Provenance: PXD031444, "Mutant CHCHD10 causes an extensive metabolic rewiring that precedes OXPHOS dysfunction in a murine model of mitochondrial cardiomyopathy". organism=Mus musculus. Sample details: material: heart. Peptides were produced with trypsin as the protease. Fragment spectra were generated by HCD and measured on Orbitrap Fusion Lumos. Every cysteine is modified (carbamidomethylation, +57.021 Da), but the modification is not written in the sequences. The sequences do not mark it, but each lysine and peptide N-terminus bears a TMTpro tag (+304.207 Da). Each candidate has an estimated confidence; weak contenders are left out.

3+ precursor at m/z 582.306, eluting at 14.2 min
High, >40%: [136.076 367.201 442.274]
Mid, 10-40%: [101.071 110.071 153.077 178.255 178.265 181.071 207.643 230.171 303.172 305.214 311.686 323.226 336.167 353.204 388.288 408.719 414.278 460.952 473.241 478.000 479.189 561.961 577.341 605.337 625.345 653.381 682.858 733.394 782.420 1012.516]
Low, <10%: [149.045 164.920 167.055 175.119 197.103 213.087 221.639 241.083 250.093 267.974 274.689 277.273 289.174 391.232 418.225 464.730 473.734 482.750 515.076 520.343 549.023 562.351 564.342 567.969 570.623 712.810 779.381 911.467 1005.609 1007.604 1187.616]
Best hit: HYQTEEKSD (firm, 99%)
Formula: C63[13C]14H119N15[15N]4O26
Monoisotopic mass: 1743.8925 Da
Explained peaks: Imm-Q = 101.07, Imm-H = 110.07, Imm-Y = 136.08, b1 2+ = 221.64, b2 2+ = 303.17, tag ion = 305.21, b3 2+ = 367.20, b4-H2O 2+ = 408.72, a1 = 414.28, b1 = 442.27, b5-H2O 2+ = 473.24, b5-NH3 2+ = 473.73, KS internal = 520.34, EK internal = 562.35, a2 = 577.34, b2 = 605.34, y3 = 653.38, b3 = 733.39, y4 = 782.42, y5 = 911.47, y6 = 1012.52